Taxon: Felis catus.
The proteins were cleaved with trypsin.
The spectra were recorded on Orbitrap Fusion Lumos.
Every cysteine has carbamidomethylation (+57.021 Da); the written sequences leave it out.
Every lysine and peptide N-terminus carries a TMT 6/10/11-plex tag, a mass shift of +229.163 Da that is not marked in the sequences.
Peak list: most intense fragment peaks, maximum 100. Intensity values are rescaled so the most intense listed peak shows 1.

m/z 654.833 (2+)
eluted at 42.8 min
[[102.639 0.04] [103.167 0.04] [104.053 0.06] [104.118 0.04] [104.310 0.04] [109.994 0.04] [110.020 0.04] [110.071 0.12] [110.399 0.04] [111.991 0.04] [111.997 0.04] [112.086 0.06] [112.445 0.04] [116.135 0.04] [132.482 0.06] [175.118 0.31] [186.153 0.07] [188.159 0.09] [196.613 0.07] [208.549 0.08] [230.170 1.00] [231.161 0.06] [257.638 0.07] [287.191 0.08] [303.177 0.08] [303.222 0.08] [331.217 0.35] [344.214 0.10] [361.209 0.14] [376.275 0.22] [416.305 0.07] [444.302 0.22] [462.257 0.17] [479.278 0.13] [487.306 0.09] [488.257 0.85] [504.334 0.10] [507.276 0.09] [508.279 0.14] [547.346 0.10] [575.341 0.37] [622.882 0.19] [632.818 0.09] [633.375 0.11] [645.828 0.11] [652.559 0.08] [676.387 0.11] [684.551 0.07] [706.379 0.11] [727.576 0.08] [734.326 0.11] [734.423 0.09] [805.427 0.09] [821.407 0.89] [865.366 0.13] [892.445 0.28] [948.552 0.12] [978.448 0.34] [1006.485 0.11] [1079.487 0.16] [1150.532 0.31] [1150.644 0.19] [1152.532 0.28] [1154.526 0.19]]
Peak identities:
175.12: y1 +R
303.18: y2 +Q
488.26: y4 +AN
734.33: y6 +MD
865.37: y7 +M
978.45: y8 +L
331.22: b1 +T
444.30: b2 +L
575.34: b3 +M
706.38: b4 +M
821.41: b5 +D
892.45: b6 +A
1006.49: b7 +N
303.22: a1
416.31: a2
547.35: a3
645.83: p-H2O²⁺
104.05: imm. M
112.09: imm. R-NH3
230.17: whole tag
Sequences that fit:
1) TLMMDANQR [confident]
Modified residues: only the fixed ones
Elemental formula: C50[13C]4H94N15[15N]O17S2
Calculated mass: 1307.6529 Da
Source protein: L-fuconate dehydratase (ENOSF1, A0ABI7WES6)
Organism: Felis catus
Observed mass: 1307.651 Da
Residues the ladder does not order: none